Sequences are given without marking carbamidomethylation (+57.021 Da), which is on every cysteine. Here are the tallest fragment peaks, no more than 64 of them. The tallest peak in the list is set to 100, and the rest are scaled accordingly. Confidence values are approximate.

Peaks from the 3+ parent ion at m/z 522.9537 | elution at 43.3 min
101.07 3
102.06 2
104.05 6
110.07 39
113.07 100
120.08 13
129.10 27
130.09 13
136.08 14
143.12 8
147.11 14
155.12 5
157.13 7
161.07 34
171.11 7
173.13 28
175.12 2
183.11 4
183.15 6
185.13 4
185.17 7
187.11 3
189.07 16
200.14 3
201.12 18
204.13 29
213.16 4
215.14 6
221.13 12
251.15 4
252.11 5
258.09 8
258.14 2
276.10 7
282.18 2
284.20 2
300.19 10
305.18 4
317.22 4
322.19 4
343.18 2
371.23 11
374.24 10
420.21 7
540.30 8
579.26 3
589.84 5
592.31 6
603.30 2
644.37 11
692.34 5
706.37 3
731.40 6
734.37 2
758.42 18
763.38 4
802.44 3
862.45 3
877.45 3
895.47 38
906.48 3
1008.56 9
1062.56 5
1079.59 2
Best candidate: GMSLVALHNGGGVGIGK, 0.99
Modified residues: none | Calculated mass: 1565.8348 Da | Precursor error: +2.9 ppm | Explained intensity: 65% | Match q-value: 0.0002 | Protein match: Urocanate hydratase (hutU, S5ZXF6) | Neutral mass: 1565.839 Da | Order not shown by the fragments: G1-M2, G10-V13
Assigned peaks: M immonium = 104.05; H immonium = 110.07; y1-18 = 129.10; y1-17 = 130.09; int(VA-28) = 143.12; y1 = 147.11; int(AL-28) = 157.13; a2 = 161.07; int(VA) = 171.11; int(SL-28) = 173.13; int(SL-18) = 183.11; int(AL) = 185.13; int(LV-28) = 185.17; y2-17 = 187.11; b2 = 189.07; int(SL) = 201.12; y2 = 204.13; int(LV) = 213.16; int(LH) = 251.15; int(HN) = 252.11; b3-18 = 258.09; b3 = 276.10; int(LVA) = 284.20; y3-17 = 300.19; y3 = 317.22; int(ALH) = 322.19; int(SLVA) = 371.23; y4 = 374.24; y12^2 = 540.30; y13^2 = 589.84; y8 = 644.37; y9 = 758.42; y10 = 895.47; y11 = 1008.56; y12-17 = 1062.56; y12 = 1079.59

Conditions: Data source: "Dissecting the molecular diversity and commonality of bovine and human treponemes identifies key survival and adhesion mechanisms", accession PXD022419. Experimental condition: organism: Treponema pedis; material: cell pellet. Digestion enzyme: trypsin. The instrument in this experiment was Q Exactive.